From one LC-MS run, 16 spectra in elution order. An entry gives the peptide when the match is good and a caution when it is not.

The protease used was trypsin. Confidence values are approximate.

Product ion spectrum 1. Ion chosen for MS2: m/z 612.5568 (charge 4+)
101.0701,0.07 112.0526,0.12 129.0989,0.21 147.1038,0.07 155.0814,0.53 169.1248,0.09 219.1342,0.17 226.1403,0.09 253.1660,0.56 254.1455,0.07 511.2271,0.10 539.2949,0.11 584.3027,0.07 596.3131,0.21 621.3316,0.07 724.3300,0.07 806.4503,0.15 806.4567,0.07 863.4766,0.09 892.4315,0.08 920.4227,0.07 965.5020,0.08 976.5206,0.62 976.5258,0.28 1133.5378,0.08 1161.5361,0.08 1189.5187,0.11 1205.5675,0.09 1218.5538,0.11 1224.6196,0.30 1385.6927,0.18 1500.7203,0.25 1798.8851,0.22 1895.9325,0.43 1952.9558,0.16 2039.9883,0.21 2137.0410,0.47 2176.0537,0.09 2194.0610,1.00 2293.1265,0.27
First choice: GPVGPSGPP[+15.9949]GKDGASGHP[+15.9949]GPIGPP[+15.9949]GPR, probability 60%
Ion assignments: 155.0814 -> b2+, 539.2949 -> y5+, 596.3131 -> y6+, 806.4503 -> y8+, 863.4766 -> y9+, 976.5206 -> y10+, 1385.6927 -> y15+, 1500.7203 -> y16+, 1798.8851 -> y19+, 1895.9325 -> y20+, 1952.9558 -> y21+, 2039.9883 -> y22+, 2137.0410 -> y23+, 2176.0537 -> b25+, 2194.0610 -> y24+, 2293.1265 -> y25+

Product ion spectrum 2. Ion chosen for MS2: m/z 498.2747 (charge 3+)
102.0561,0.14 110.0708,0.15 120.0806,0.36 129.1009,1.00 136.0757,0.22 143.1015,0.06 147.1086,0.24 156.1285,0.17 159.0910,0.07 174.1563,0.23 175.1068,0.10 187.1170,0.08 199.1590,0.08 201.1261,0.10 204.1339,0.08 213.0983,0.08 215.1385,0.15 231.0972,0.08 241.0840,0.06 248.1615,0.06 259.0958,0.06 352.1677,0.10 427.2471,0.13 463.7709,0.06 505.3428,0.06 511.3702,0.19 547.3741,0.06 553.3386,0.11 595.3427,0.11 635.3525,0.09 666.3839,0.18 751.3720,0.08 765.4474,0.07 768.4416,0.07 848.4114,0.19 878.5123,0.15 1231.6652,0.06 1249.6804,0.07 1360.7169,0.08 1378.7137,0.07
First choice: IEEELGSKAIFAGK isolated at M+1, probability 75%
Ion assignments: 102.0561 -> immonium E, 120.0806 -> immonium F, 129.1009 -> y1-H2O+, 204.1339 -> y2+, 215.1385 -> a2+, 878.5123 -> y9+, 1231.6652 -> y12-H2O+, 1249.6804 -> y12+, 1360.7169 -> y13-H2O+, 1378.7137 -> y13+

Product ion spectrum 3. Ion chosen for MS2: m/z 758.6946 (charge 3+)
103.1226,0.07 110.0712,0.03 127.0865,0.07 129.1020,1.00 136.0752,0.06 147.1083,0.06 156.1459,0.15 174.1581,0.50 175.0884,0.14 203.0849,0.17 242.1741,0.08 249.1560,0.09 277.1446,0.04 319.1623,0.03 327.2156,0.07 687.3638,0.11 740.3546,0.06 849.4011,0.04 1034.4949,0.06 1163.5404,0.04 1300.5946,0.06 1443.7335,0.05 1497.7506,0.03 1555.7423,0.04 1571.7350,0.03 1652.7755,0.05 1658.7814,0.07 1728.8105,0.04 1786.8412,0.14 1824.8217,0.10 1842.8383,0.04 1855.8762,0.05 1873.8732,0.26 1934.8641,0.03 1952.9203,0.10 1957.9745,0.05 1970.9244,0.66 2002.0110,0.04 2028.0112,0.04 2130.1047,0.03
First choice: AMVPSGASTGIHEALEMRDGDK isolated at M+2, probability 90%
Elemental formula: C93H154N28O34S2 | Theoretical neutral mass: 2271.0624 Da | Explained intensity: 59% | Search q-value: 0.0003 | Residues the ladder does not order: A1-M2, G6-A7, S8-I11, A14-D19, G20-K22
Ion assignments: 110.0712 -> immonium H, 129.1020 -> y1-H2O+, 175.0884 -> a2+, 203.0849 -> b2+, 319.1623 -> y3+, 1034.4949 -> y9+, 1163.5404 -> y10+, 1300.5946 -> y11+, 1658.7814 -> y15+, 1786.8412 -> y17+, 1855.8762 -> y18-H2O+, 1873.8732 -> y18+, 1952.9203 -> y19-H2O+, 1970.9244 -> y19+

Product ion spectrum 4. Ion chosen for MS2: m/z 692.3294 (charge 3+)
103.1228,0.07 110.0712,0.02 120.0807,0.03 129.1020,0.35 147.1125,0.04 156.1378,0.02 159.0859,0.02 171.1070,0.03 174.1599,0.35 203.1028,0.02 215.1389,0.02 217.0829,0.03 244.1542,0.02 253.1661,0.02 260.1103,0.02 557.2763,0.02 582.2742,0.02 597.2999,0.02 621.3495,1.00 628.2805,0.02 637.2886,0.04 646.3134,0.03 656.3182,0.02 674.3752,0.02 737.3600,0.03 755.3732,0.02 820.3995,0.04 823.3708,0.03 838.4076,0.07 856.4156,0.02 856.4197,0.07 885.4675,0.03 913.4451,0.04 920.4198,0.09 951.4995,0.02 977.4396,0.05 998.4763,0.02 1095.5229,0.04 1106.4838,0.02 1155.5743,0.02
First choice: no reliable match

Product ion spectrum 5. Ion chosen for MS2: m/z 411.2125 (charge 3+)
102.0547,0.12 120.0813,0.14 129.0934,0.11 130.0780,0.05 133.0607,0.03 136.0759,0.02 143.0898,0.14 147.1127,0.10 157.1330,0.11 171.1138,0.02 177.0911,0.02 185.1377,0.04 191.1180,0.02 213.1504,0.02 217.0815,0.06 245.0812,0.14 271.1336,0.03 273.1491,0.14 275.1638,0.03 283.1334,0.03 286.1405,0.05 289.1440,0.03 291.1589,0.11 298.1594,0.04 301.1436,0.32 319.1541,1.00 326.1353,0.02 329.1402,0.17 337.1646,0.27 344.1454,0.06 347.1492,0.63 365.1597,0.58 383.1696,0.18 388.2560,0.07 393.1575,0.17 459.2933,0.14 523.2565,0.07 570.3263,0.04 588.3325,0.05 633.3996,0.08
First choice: DEVADLEAAGIK isolated at M+1, probability 90%
Elemental formula: C52H87N13O21 | Theoretical neutral mass: 1229.6139 Da | Explained intensity: 12% | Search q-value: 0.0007 | Residues the ladder does not order: D1-V3, A4-L6, A9-I11
Ion assignments: 102.0547 -> immonium E, 147.1127 -> y1+, 217.0815 -> a2+, 326.1353 -> b3-H2O+, 344.1454 -> b3+, 388.2560 -> y4+, 459.2933 -> y5+, 570.3263 -> y6-H2O+, 588.3325 -> y6+

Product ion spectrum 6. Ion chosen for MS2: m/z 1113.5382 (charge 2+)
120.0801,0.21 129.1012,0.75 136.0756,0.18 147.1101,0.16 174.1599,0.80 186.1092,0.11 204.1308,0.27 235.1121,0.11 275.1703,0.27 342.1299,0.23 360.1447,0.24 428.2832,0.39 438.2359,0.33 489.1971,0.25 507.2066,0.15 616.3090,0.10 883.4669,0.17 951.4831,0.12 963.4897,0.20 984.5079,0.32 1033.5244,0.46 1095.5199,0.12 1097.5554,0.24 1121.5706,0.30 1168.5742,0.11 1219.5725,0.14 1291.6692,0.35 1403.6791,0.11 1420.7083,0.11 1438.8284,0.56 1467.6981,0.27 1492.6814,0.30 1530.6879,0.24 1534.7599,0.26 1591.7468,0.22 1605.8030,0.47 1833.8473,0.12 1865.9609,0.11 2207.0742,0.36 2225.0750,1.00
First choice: EETFIANEGLHTGQFIYAGK isolated at M+1, probability 90%
Elemental formula: C101H149N25O32 | Theoretical neutral mass: 2224.0800 Da | Explained intensity: 56% | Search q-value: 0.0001 | Residues the ladder does not order: E1-T3, G9-L10, G13-I16
Ion assignments: 120.0801 -> immonium F, 129.1012 -> y1-H2O+, 136.0756 -> immonium Y, 147.1101 -> y1+, 204.1308 -> y2+, 275.1703 -> y3+, 342.1299 -> b3-H2O+, 360.1447 -> b3+, 438.2359 -> y4+, 489.1971 -> b4-H2O+, 507.2066 -> b4+, 883.4669 -> y8+, 984.5079 -> y9+, 1121.5706 -> y10+, 1291.6692 -> y12+, 1403.6791 -> y13-NH3+, 1420.7083 -> y13+, 1534.7599 -> y14+, 1605.8030 -> y15+, 1865.9609 -> y17+, 2225.0750 -> precursor+

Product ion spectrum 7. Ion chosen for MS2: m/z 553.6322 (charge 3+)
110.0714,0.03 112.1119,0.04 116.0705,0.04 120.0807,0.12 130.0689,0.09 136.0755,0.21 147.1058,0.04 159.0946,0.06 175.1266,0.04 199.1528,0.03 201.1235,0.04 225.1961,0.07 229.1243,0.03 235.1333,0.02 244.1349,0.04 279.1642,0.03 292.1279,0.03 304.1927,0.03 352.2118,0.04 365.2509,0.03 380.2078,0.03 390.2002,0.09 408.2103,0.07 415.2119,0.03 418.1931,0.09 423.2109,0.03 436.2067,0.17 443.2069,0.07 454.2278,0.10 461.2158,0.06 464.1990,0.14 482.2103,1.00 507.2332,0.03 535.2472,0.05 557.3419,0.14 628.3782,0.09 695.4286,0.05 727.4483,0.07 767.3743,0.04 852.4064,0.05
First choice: YQVTQFYVAPTALR isolated at M+2, probability 85%
Elemental formula: C78H117N19O21 | Theoretical neutral mass: 1655.8671 Da | Explained intensity: 20% | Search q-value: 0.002 | Residues the ladder does not order: Y1-Q2, V3-F6, P10-R14
Ion assignments: 120.0807 -> immonium F, 136.0755 -> immonium Y, 292.1279 -> b2+, 557.3419 -> y5+, 628.3782 -> y6+, 727.4483 -> y7+, 767.3743 -> b6+

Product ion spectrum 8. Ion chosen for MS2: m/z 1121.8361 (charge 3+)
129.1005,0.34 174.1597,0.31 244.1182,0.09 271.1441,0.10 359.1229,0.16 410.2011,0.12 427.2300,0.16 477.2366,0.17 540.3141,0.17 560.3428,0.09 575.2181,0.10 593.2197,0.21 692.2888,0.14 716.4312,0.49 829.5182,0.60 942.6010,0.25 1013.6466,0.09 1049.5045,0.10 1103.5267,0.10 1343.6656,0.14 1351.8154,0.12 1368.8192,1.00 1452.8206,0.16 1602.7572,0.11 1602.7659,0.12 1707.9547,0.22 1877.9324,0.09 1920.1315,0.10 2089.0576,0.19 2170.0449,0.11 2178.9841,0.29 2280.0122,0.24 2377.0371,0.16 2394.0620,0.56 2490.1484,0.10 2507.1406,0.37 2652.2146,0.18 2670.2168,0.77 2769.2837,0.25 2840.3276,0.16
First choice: N[+0.9840]GADYAVYINTGQEFDGSDAGARPDEAVSWGK isolated at M+2, probability 90%
Elemental formula: C145H209N39O54 | Theoretical neutral mass: 3360.4807 Da | Explained intensity: 44% | Residues the ladder does not order: N1-D4, G12-D16, G17-D19, A20-V28, S29-K32
Ion assignments: 359.1229 -> b4+, 477.2366 -> y4+, 575.2181 -> b6-H2O+, 593.2197 -> b6+, 692.2888 -> b7+, 1343.6656 -> y13+, 1602.7572 -> y16+, 2178.9841 -> y21+, 2280.0122 -> y22+, 2377.0371 -> y23-NH3+, 2394.0620 -> y23+, 2490.1484 -> y24-NH3+, 2507.1406 -> y24+, 2652.2146 -> y25-H2O+, 2670.2168 -> y25+, 2769.2837 -> y26+, 2840.3276 -> y27+

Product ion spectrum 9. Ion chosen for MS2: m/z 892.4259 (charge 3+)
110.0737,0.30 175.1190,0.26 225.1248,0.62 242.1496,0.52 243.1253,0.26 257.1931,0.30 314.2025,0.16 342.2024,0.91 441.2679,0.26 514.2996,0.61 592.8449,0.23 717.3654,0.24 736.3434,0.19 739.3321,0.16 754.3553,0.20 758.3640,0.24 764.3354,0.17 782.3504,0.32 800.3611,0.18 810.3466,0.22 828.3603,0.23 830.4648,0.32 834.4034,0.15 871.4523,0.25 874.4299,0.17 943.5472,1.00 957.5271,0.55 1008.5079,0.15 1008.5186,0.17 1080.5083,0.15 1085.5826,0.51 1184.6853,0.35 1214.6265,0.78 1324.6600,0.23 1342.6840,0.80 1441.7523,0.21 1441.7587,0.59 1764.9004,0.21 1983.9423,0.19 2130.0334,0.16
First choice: TAGGNAAFHNYINDFAHIEDPLER isolated at M+3, probability 80%; alternatively TAGGN[+0.9840]AAFHNYINDFAHIEDPLER isolated at M+2, probability 5%
The extra dalton could be deamidation or an isotope peak.
Ion assignments for the first candidate: 110.0737 -> immonium H, 175.1190 -> y1+, 514.2996 -> y4+, 758.3640 -> y6+, 810.3466 -> b9-NH3+, 871.4523 -> y7+, 1008.5079 -> y8+, 2130.0334 -> y17+

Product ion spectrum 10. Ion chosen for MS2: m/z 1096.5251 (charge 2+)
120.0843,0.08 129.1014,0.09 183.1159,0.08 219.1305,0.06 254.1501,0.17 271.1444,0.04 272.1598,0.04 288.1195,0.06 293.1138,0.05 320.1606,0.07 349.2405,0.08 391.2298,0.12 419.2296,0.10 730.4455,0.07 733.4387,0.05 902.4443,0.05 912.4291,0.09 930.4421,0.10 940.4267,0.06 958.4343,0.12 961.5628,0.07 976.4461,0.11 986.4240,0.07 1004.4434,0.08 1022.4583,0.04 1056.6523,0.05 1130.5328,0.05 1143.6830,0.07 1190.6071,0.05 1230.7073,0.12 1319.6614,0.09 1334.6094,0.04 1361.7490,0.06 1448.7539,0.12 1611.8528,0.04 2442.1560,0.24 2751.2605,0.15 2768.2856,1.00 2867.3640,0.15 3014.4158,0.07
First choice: TGEYEYSMSSGGLVTALQGLK isolated at M+1, probability 90%
Elemental formula: C95H151N23O34S | Theoretical neutral mass: 2190.0515 Da | Explained intensity: 16% | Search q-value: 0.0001 | Residues the ladder does not order: T1-E3, Y4-E5, G11-V14, T15-K21
Ion assignments: 129.1014 -> y1-H2O+, 288.1195 -> b3+, 730.4455 -> y7+, 1056.6523 -> y11+, 1143.6830 -> y12+, 1230.7073 -> y13+, 1361.7490 -> y14+, 1448.7539 -> y15+, 1611.8528 -> y16+

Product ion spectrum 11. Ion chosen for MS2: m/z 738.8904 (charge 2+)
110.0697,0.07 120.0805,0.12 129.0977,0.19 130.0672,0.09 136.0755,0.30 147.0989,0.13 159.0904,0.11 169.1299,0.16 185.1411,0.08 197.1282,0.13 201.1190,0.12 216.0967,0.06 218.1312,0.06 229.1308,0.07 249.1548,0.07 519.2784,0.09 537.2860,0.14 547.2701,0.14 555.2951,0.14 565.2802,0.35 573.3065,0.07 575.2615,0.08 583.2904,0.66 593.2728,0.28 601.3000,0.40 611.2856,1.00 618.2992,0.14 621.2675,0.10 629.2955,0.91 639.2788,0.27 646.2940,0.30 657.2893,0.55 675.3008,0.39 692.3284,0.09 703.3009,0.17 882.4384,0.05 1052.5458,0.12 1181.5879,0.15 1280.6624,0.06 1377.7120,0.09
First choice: VPVEGIW[+31.9898]ADIFAK, probability 30%
Ion assignments: 120.0805 -> immonium F, 159.0904 -> immonium W, 197.1282 -> b2+, 882.4384 -> y7+, 1052.5458 -> y9+, 1181.5879 -> y10+, 1280.6624 -> y11+, 1377.7120 -> y12+

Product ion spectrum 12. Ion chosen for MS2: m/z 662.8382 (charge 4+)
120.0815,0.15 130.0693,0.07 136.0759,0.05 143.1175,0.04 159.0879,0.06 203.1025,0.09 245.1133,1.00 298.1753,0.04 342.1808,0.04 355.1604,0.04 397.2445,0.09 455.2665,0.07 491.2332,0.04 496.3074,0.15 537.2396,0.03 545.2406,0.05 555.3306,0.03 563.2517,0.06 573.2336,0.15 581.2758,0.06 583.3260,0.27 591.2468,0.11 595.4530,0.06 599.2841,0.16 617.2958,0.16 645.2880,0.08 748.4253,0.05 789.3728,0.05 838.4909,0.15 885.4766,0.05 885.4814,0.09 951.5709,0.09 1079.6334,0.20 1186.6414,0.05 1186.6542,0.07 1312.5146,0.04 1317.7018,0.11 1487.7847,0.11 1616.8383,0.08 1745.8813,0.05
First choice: IINDEFGIEEGLMTTVHSITATQK isolated at M+1, probability 40%; alternatively VIDEQFGIEEGLMTTVHSLTATQK isolated at M+1, probability 40%
More than one peptide fits the precursor and some of the fragments.
Ion assignments for the first candidate: 120.0815 -> immonium F, 748.4253 -> y7+, 789.3728 -> b7+, 885.4766 -> y8+, 1186.6414 -> y11+, 1317.7018 -> y12+, 1487.7847 -> y14+, 1616.8383 -> y15+, 1745.8813 -> y16+

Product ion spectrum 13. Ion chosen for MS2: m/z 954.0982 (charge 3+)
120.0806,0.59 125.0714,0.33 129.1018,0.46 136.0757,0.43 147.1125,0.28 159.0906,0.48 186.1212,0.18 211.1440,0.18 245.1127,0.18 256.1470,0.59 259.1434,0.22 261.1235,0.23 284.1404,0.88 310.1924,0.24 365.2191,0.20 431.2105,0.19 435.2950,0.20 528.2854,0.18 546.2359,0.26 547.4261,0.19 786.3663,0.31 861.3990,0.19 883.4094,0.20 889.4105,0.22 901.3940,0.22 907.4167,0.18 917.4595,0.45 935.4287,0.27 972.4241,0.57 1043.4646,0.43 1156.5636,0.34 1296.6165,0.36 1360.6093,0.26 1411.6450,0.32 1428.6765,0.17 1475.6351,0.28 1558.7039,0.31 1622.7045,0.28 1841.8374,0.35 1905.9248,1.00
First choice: YPIVSIEDPFAEDDWEAW[+15.9949]SHFYK, probability 35%
Ion assignments: 120.0806 -> immonium F, 129.1018 -> y1-H2O+, 136.0757 -> immonium Y, 147.1125 -> y1+, 159.0906 -> immonium W, 261.1235 -> b2+, 883.4094 -> y6+, 917.4595 -> b8+, 972.4241 -> y15++

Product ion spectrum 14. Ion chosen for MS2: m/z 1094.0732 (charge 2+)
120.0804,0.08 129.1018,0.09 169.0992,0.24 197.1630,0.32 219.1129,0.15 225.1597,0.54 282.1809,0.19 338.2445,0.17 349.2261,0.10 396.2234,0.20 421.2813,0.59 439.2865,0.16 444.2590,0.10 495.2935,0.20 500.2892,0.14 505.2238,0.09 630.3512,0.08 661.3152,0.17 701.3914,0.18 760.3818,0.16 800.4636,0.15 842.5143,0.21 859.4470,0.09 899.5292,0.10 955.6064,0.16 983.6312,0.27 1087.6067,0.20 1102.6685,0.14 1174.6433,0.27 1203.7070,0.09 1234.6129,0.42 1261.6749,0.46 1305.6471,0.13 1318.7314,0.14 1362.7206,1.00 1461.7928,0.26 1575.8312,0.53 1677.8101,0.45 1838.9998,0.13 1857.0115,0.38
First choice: [+26.0157]-VVITAPSSTAPMFVVGVNEDK, probability 85%
Theoretical neutral mass: 2186.1293 Da | Explained intensity: 36% | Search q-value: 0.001 | Residues the ladder does not order: V1-V2, P6-T9, P11-F13, G16-V17, N18-K21
Ion assignments: 120.0804 -> immonium F, 129.1018 -> y1-H2O+, 197.1630 -> a2+, 225.1597 -> b2+, 338.2445 -> b3+, 421.2813 -> b4-H2O+, 439.2865 -> b4+, 505.2238 -> y4+, 661.3152 -> y6+, 760.3818 -> y7+, 859.4470 -> y8+, 1234.6129 -> y11+, 1305.6471 -> y12+, 1677.8101 -> y16+

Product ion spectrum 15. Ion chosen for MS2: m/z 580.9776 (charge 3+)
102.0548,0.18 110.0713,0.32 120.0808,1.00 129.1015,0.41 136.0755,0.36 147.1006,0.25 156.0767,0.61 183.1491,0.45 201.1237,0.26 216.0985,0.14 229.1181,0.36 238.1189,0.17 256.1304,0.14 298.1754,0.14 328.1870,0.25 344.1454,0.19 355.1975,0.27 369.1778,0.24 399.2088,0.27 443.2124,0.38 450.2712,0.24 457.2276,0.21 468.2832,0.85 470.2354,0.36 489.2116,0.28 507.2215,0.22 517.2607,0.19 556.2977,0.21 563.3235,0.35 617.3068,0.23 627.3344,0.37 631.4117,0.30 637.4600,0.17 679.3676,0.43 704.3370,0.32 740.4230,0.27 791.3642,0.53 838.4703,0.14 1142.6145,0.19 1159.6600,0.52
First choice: IDIDVLAPLSSFAATAH, probability 98%
Elemental formula: C79H125N19O25 | Theoretical neutral mass: 1739.9094 Da | Explained intensity: 44% | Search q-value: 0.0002 | Residues the ladder does not order: I1-D2, I3-D4, L6-A7, P8-L9, A13-A16
Ion assignments: 110.0713 -> immonium H, 120.0808 -> immonium F, 156.0767 -> y1+, 201.1237 -> a2+, 229.1181 -> b2+, 298.1754 -> PLS internal, 328.1870 -> IDV internal, 344.1454 -> DID internal, 443.2124 -> DIDV internal, 457.2276 -> b4+, 470.2354 -> y5+, 556.2977 -> b5+, 617.3068 -> y6+, 704.3370 -> y7+, 740.4230 -> b7+, 791.3642 -> y8+

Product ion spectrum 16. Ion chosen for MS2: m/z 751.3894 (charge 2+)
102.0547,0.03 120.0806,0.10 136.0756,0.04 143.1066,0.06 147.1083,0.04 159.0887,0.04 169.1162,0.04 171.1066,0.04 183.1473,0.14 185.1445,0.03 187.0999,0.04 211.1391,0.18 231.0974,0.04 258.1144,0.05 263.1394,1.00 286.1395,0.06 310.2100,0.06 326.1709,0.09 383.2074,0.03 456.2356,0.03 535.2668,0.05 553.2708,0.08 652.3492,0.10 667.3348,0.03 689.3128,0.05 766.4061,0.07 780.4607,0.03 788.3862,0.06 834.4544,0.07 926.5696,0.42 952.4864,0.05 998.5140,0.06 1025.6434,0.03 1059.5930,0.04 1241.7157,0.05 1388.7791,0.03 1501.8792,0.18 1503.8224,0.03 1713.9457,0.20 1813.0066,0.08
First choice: GIDVANPVWSTVPF, probability 80%
Ion assignments: 120.0806 -> immonium F, 263.1394 -> y2+, 286.1395 -> b3+, 383.2074 -> PVW internal, 667.3348 -> b7+, 766.4061 -> b8+, 952.4864 -> b9+